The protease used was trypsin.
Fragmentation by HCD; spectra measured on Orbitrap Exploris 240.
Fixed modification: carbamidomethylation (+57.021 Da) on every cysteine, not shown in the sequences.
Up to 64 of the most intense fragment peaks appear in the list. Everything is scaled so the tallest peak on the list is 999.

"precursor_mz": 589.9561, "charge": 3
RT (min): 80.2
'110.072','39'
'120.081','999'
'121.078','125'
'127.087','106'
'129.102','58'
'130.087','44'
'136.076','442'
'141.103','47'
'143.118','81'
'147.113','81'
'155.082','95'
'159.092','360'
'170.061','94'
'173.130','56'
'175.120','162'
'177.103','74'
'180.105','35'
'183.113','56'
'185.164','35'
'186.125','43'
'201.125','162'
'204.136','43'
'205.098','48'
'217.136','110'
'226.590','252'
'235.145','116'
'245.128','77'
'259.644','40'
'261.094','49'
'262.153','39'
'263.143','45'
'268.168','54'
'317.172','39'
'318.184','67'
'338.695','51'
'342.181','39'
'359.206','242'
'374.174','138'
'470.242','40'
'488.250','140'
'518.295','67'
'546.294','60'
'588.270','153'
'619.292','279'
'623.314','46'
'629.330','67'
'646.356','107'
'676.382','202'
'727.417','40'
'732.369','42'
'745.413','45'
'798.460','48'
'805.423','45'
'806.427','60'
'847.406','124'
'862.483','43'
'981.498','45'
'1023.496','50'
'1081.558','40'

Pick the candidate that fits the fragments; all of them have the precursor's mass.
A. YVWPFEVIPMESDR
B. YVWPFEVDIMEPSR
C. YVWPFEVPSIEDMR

Answer B: YVWPFEVDIMEPSR. Looking at matched b and y ions, we get 3 for A, 9 for B and 3 for C.

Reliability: 99%
Identified fragments: {"120.081": "immonium F", "136.076": "immonium Y", "159.092": "immonium W", "619.292": "y5", "359.206": "y3", "175.120": "y1", "588.270": "int PFEVD", "488.250": "y4", "374.174": "int PFE", "847.406": "y7", "235.145": "a2", "245.128": "b2-H2O", "261.094": "int ME", "263.143": "b2", "732.369": "y6", "470.242": "y4-H2O", "262.153": "y2", "342.181": "y3-NH3", "180.105": "y3^2"}